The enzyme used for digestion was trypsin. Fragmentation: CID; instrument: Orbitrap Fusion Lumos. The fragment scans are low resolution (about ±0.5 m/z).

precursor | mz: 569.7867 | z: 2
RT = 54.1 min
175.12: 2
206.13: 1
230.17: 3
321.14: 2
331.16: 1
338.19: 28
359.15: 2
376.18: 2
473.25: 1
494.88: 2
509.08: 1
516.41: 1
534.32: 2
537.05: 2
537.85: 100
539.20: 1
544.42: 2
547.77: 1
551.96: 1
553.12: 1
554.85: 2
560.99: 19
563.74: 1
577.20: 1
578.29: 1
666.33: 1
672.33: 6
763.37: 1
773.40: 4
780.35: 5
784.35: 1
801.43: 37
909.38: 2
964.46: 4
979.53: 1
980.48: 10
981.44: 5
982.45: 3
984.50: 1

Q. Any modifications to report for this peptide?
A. Yes, this peptide carries a TMT 6/10/11-plex tag on the N-terminus.

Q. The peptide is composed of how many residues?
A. 7 residues.

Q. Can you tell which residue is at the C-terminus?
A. Arginine (R).

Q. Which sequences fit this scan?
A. {"(tmt)-ENAQEYR": "very strong, 99%"}

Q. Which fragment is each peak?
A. 175.12 [y1], 321.14 [y2-NH3], 338.19 [y2], 560.99 [precursor-H2O^2], 672.33 [b4], 773.40 [a5], 780.35 [y6], 801.43 [b5], 964.46 [b6]

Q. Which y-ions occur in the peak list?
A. y1, y2 and y6.